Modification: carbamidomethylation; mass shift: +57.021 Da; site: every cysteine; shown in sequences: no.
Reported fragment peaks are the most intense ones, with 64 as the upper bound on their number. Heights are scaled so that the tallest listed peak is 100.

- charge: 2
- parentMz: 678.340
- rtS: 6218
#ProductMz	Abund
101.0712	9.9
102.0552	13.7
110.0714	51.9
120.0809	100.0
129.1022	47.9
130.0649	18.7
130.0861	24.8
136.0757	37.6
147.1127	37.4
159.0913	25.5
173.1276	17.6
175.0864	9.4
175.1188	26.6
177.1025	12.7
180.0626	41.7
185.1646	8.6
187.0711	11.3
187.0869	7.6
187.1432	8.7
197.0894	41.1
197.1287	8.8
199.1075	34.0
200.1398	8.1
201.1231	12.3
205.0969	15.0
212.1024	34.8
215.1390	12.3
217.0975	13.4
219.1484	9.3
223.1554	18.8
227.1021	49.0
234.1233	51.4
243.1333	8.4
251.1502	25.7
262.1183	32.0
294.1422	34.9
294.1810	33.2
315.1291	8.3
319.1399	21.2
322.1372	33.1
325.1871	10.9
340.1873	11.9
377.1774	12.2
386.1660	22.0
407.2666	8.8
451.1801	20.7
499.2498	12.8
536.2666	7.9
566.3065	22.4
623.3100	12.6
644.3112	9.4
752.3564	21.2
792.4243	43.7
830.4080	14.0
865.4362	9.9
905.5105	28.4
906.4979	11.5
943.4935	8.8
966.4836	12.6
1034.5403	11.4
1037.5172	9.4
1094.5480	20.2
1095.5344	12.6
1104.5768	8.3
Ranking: {"NFGATLEFVSDR": "90%"}
Modified residues: none | Formula: C60H90N16O20 | Monoisotopic mass: 1354.6517 Da | Share of listed intensity explained: 25% | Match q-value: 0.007 | From protein: Translation termination factor eRF1 (DASC09_043100, A0AAV5QPW8) | Position in protein: 385-396 | Measured neutral mass: 1354.665 Da | Order taken from the database: N1-F2, F8-V9, S10-D11
Annotation: y1 175.1188 | y3 377.1774 | y5 623.3100 | y6 752.3564 | y7 865.4362 | y8 966.4836 | y9 1037.5172 | y10 1094.5480 | b2 262.1183 | b3 319.1399 | a2 234.1233 | Imm-E 102.0552 | Imm-F 120.0809

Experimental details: This one is from Saccharomycopsis capsularis. The sample: strain: CBS5638; material: cells; time: 3 days (vegetative growth); medium: YPD agar. The peptides result from digestion with trypsin. Spectra were acquired by HCD fragmentation; the instrument was Q Exactive.